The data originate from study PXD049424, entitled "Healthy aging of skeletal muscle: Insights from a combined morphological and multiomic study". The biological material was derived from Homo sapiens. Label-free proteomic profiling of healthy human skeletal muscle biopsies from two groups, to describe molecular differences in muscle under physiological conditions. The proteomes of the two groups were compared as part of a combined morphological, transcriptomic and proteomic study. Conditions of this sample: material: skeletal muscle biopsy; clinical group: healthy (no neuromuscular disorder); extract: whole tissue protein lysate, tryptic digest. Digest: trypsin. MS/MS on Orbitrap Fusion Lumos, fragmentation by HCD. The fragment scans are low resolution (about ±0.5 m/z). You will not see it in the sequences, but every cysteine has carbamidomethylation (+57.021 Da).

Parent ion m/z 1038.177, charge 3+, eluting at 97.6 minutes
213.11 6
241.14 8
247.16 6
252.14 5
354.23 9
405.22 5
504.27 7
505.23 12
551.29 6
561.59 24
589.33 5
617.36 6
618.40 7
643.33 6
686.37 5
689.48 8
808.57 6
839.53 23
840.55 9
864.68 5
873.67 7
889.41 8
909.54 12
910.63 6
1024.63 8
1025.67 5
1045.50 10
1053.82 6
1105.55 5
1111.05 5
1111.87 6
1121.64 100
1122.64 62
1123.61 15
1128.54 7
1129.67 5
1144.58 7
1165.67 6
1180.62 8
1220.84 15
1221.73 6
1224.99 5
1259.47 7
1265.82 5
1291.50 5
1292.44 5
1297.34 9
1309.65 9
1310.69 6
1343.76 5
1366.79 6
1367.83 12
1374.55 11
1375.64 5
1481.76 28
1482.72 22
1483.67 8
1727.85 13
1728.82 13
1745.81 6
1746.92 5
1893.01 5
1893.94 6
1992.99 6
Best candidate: (fo)-LVIDDVRPEDEGDYTFVPDGYALSLSAK (likely, 65%)
Peak identities: 505.23 y_5, 618.40 y_6, 689.48 y_7, 909.54 y_9, 1024.63 y_10, 1121.64 y_11, 561.59 y_11^2+, 1220.84 y_12, 1367.83 y_13, 241.14 b_2, 354.23 b_3, 839.53 b_7, 1180.62 b_10, 1309.65 b_11, 1366.79 b_12, 1481.76 b_13, 1745.81 b_15, 873.67 b_15^2+, 1893.01 b_16, 1128.54 y_21-18^2+, 1727.85 b_15-18, 840.55 b_7 isotope, 910.63 y_9 isotope, 1025.67 y_10 isotope, 1122.64 y_11 isotope, 1221.73 y_12 isotope, 1310.69 b_11 isotope, 1482.72 b_13 isotope, 1728.82 b_15-18 isotope, 1893.94 b_16 isotope